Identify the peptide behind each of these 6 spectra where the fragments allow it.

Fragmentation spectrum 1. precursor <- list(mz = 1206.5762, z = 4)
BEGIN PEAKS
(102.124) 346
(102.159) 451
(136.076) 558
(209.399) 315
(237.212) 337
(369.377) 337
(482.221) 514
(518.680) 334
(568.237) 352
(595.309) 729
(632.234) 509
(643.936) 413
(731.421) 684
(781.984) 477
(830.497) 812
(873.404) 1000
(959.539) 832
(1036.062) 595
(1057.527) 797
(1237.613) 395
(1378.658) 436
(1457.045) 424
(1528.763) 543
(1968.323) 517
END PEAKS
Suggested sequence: unidentified
Observed mass: 4822.276 Da

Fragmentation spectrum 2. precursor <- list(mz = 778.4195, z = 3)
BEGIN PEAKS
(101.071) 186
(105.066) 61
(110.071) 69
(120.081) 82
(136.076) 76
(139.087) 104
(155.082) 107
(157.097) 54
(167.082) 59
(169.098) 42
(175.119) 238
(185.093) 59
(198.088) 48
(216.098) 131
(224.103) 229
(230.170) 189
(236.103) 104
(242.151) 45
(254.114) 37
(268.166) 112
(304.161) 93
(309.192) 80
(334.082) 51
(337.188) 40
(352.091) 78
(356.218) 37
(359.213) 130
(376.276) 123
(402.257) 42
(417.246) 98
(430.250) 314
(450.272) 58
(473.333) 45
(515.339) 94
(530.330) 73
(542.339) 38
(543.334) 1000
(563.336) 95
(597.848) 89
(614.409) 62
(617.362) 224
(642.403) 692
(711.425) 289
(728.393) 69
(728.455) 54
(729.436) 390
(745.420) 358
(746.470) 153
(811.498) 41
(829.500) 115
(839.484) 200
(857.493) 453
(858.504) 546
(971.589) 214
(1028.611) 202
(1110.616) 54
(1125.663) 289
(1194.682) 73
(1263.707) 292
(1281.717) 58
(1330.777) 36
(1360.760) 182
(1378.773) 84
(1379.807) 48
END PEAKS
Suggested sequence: (tmt)-EALVSQPSS(ph)PGLLQSLLER (95%)
Observed mass: 2332.237 Da
Identified fragments:
543.33	b3
642.40	b4
858.50	y7
857.49	b6
729.44	b5
745.42	y6
430.25	b2
711.43	b5-H2O
1125.66	y10
175.12	y1
617.36	y5
971.59	y8
1028.61	y9
839.48	b6-H2O
230.17	tag ion
101.07	Imm-Q
216.10	internal-SQ
359.21	b1
829.50	a6
268.17	internal-PGL
155.08	internal-PG
417.25	y3
563.34	y10++
515.34	a3
304.16	y2
597.85	y11-H3PO4++
1378.77	y13-H3PO4
352.09	internal-PSS(ph)
530.33	y4
1194.68	y11-H3PO4
728.39	y6-NH3
614.41	a4
167.08	internal-PS-H2O
185.09	internal-PS
1281.72	y12-H3PO4
157.10	internal-PS-CO
334.08	internal-PSS(ph)-H2O
198.09	internal-SQ-H2O
242.15	internal-LQ
402.26	a2
356.22	internal-LLE

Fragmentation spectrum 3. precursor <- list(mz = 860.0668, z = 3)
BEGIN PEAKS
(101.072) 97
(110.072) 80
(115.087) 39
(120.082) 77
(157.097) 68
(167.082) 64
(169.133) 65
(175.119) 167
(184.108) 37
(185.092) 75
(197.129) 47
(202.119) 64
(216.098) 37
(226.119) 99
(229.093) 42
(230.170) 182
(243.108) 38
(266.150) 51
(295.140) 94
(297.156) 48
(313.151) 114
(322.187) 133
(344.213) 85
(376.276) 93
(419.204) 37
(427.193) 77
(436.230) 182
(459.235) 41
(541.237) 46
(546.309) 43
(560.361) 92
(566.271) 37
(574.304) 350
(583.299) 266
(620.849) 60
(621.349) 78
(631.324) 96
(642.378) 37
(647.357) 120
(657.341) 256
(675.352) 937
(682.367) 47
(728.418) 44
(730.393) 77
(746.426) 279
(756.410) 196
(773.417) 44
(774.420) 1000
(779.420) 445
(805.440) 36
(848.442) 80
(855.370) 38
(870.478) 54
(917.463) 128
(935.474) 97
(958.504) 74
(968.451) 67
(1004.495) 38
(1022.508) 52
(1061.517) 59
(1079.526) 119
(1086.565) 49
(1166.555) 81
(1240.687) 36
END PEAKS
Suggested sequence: (tmt)-NTETVPSQNNSGSSS(ph)PVFNFR (95%)
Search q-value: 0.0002; Observed mass: 2577.179 Da
Identified fragments:
774.42	b5
675.35	b4
779.42	y6
574.30	b3
746.43	a5
583.30	y4
657.34	b4-H2O
756.41	b5-H2O
230.17	tag ion
436.23	y3
175.12	y1
322.19	y2
647.36	a4
1079.53	y10-H3PO4
313.15	internal-PSQ
101.07	Imm-Q
935.47	y8-H3PO4
295.14	internal-PSQ-H2O
344.21	b1
1166.56	y11-H3PO4
848.44	y7-H3PO4
120.08	Imm-F
427.19	internal-PSQN
185.09	internal-PS
958.50	b7
157.10	internal-PS-CO
169.13	internal-VP-CO
167.08	internal-PS-H2O
1022.51	y9-H3PO4
1086.57	b8
197.13	internal-VP
682.37	y5
541.24	internal-PSQNN
546.31	a3
229.09	internal-NN
243.11	internal-QN
566.27	y4-NH3
419.20	y3-NH3
216.10	internal-SQ

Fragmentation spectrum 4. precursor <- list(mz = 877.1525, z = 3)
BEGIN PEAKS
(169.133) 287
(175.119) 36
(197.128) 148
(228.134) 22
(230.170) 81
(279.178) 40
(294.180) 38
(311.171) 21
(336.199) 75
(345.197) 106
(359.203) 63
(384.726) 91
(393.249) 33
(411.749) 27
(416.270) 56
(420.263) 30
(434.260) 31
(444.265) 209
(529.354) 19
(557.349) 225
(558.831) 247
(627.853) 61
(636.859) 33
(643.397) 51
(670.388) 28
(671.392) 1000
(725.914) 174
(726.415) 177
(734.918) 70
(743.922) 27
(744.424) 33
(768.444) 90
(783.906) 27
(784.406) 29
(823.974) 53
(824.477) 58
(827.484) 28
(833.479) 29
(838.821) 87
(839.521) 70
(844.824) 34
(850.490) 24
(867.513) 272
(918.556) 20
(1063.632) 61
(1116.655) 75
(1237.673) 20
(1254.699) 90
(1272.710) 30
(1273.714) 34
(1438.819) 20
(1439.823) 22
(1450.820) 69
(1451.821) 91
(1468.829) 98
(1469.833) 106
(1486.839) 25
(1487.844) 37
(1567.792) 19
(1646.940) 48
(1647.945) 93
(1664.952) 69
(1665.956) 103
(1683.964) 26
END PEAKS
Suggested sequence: (tmt)-DVLNPVPVPVSS(ph)PTTTK(tmt)PSR (85%); or (tmt)-DVLNPVPVPVS(ph)SPTTTK(tmt)PSR (10%)
The site of the modification is ambiguous.
Observed mass: 2628.436 Da
Identified fragments (top candidate):
671.39	b4
169.13	internal-PV-CO
867.51	b6
558.83	y8++
557.35	b3
444.27	b2
197.13	internal-PV
345.20	b1
1469.83	y12-H3PO4 13C
1665.96	y14-H3PO4 13C
1468.83	y12-H3PO4
768.44	b5
230.17	tag ion
1116.66	y8
839.52	a6
734.92	y12-H3PO4++
1664.95	y14-H3PO4
359.20	y3
1063.63	b8
416.27	a2
643.40	a4
294.18	internal-PVP
175.12	y1
1273.71	y10-H3PO4 13C
636.86	y10-H3PO4++
393.25	internal-PVPV
1272.71	y10-H3PO4
784.41	y12++ 13C
783.91	y12++
850.49	b6-NH3
228.13	internal-LN
311.17	internal-NPV
918.56	y6
529.35	a3

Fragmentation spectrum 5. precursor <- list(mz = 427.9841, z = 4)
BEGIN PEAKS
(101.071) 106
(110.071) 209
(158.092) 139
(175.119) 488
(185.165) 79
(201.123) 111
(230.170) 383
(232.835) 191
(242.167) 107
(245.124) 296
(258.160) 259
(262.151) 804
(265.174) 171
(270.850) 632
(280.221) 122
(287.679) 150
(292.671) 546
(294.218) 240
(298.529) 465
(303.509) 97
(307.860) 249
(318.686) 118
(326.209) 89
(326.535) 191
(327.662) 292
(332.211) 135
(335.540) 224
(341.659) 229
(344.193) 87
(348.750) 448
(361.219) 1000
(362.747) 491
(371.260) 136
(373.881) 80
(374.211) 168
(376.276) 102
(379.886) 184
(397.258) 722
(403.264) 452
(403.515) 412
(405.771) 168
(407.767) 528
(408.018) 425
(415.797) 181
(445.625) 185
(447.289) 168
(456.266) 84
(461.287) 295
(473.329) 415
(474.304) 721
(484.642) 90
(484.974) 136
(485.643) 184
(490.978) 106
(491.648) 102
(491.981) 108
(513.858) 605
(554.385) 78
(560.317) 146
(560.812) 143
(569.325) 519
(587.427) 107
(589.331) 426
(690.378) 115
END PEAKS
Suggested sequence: (tmt)-K(tmt)HS(ph)QTDLVSR (99%)
Observed mass: 1707.907 Da
Identified fragments:
361.22	y3
262.15	y2
397.26	b3-H3PO4++
474.30	y4
569.33	b6-H3PO4++
362.75	b2++
175.12	y1
589.33	y5
230.17	tag ion
245.12	y2-NH3
461.29	b4-H3PO4++
294.22	b1++
110.07	Imm-H
158.09	y1-NH3
690.38	y6
242.17	b2+++
587.43	b1
101.07	Imm-Q
344.19	y3-NH3

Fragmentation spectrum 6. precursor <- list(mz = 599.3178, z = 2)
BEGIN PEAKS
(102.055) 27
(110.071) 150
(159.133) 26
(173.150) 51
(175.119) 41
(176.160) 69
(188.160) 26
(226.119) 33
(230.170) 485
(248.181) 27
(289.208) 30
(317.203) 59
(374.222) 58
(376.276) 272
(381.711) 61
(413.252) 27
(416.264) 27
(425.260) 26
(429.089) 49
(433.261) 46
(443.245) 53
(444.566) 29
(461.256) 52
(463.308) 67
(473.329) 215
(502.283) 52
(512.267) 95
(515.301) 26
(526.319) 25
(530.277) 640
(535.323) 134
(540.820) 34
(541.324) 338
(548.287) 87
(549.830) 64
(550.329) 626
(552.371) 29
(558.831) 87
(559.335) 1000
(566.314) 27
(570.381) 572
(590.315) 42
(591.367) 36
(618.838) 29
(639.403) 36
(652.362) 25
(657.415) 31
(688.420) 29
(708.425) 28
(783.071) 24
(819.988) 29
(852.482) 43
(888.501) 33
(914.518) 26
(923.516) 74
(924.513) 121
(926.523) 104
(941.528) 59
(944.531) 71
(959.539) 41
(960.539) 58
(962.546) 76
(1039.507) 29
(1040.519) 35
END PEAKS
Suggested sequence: (tmt)-SGSS(ph)PPK(tmt) (90%); or (tmt)-SGS(ph)SPPK(tmt) (5%)
The site of the modification is ambiguous.
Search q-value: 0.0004; Observed mass: 1196.621 Da
Identified fragments (top candidate):
530.28	b4-H3PO4
550.33	precursor-H3PO4++
570.38	y3
230.17	tag ion
376.28	y1
473.33	y2
317.20	b1
374.22	b2
443.25	b3-H2O
461.26	b3
433.26	a3
590.32	precursor-H2O++
639.40	y4-H3PO4
289.21	a1
552.37	y3-H2O

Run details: The analysed material came from Rattus norvegicus. Protein digestion was performed with trypsin. The mass spectrometer used for acquisition was LTQ Orbitrap Elite.